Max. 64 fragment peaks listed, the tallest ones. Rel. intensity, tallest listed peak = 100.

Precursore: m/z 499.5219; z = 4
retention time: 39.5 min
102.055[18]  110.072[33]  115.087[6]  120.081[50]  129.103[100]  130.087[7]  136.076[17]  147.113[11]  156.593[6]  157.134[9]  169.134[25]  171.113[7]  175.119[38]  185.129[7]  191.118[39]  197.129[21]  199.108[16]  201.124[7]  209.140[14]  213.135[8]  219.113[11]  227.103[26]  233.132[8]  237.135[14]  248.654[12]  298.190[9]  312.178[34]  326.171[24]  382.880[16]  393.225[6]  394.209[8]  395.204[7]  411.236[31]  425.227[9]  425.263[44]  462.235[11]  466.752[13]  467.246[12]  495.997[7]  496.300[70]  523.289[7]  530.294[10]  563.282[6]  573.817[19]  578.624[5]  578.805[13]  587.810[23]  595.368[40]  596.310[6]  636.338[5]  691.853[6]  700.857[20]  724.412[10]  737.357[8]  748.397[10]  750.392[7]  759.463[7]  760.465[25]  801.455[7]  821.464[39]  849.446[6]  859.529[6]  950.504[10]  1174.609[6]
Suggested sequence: AFKDTGKTPVEPEVAIHR
Reliability: 99%
Error: -0.0 ppm
Bonds covered: 13 of 17
Protein match: Small ribosomal subunit protein uS10 (RPS20, P60866)
Species: Homo sapiens
Residues the ladder does not order: A1-F2, K3-D4, G6-K7, P9-V10
Assigned peaks:
102.055[18][imm. E]  110.072[33][imm. H]  115.087[6][n/a]  120.081[50][imm. F]  129.103[100][n/a]  130.087[7][n/a]  136.076[17][n/a]  147.113[11][n/a]  156.593[6][y_2++]  157.134[9][int. AI-CO]  169.134[25][int. PV-CO]  171.113[7][int. VA]  175.119[38][y_1]  185.129[7][int. AI]  191.118[39][a_2]  197.129[21][int. PV]  199.108[16][int. TP]  201.124[7][n/a]  209.140[14][n/a]  213.135[8][y_3++]  219.113[11][b_2]  227.103[26][int. EP]  233.132[8][n/a]  237.135[14][n/a]  248.654[12][y_4++]  298.190[9][y_5++]  312.178[34][y_2]  326.171[24][int. PVE]  382.880[16][y_10+++]  393.225[6][n/a]  394.209[8][n/a]  395.204[7][n/a]  411.236[31][y_7++]  425.227[9][b_8++]  425.263[44][y_3]  462.235[11][b_4]  466.752[13][y_8-H2O++]  467.246[12][y_8-NH3++]  495.997[7][n/a]  496.300[70][y_4]  523.289[7][b_10++]  530.294[10][n/a]  563.282[6][b_5]  573.817[19][y_10++]  578.624[5][n/a]  578.805[13][b_11-H2O++]  587.810[23][b_11++]  595.368[40][y_5]  596.310[6][n/a]  636.338[5][b_12++]  691.853[6][b_13-H2O++]  700.857[20][b_13++]  724.412[10][y_6]  737.357[8][n/a]  748.397[10][b_7]  750.392[7][b_14++]  759.463[7][n/a]  760.465[25][n/a]  801.455[7][n/a]  821.464[39][y_7]  849.446[6][b_8]  859.529[6][n/a]  950.504[10][y_8]  1174.609[6][b_11]

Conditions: This one is from Homo sapiens. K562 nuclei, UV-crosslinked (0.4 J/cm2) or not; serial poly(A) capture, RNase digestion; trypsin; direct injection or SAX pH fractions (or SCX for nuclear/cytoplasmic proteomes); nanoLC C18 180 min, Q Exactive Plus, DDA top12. The sample: strain: K562; material: cytoplasmic fraction; extract: total protein; method: nanoLC-MS/MS Q Exactive Plus, data-dependent; fraction: unfractionated. Digestion protease: trypsin. Precursors were fragmented using HCD.